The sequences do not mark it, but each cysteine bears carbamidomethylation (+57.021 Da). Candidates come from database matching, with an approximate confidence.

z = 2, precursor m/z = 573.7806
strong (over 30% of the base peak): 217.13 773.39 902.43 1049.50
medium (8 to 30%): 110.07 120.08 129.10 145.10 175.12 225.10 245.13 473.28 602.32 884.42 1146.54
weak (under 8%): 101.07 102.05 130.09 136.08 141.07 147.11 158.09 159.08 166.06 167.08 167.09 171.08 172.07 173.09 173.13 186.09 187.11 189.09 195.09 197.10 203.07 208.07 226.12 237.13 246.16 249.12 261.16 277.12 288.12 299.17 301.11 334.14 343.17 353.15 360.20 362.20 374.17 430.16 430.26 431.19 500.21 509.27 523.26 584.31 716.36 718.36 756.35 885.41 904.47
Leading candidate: PFEGNEINAR [confident, 99%]
Error: +0.1 ppm | Matched intensity: 74% | Bonds covered: 9 of 9 | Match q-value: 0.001 | Observed mass: 1145.547 Da
Annotation:
mz,ion
175.12,y1
246.16,y2
360.20,y3
473.28,y4
602.32,y5
716.36,y6
773.39,y7
902.43,y8
1049.50,y9
245.13,b2
374.17,b3
431.19,b4
158.09,y1-17
343.17,y3-17
584.31,y5-18
756.35,y7-17
884.42,y8-18
885.41,y8-17
217.13,a2
1146.54,p
172.07,int. GN
186.09,int. NA
249.12,int. FE-28
277.12,int. FE
299.17,int. INA
301.11,int. EGN
334.14,int. FEG
430.16,int. EGNE
102.05,immonium E
120.08,immonium F

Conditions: The proteins had been digested by trypsin. The instrument used was Q Exactive. Fragments with a clear isotope pattern were recalculated as singly charged ions.